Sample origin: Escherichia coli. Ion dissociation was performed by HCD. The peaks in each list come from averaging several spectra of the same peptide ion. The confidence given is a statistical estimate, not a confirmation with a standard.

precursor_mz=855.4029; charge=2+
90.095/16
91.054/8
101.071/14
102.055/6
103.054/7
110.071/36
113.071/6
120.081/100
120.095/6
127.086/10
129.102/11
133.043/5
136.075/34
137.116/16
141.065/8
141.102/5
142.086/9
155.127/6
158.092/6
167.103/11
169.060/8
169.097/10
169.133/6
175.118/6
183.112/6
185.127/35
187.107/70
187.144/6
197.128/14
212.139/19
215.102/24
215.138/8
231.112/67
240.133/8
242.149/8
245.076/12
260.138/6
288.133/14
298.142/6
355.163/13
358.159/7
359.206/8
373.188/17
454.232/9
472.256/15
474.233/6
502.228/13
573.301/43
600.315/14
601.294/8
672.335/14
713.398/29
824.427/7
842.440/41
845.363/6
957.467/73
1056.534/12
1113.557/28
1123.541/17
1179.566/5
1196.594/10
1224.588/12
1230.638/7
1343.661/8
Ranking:
1. DVFM[Carbamidomethyl]GVDELQVGMR[Carbamidomethyl] - 45%
2. DVFMGVDELQVGM[Carbamidomethyl]R[Carbamidomethyl] - 10%
3. TWESYHLIRDSM[Oxidation]R - 5%
Annotation for the first candidate: 120.08: F immonium; 187.11: a2; 215.10: b2; 101.07: Q immonium; 502.23: y4-NH3; 102.06: E immonium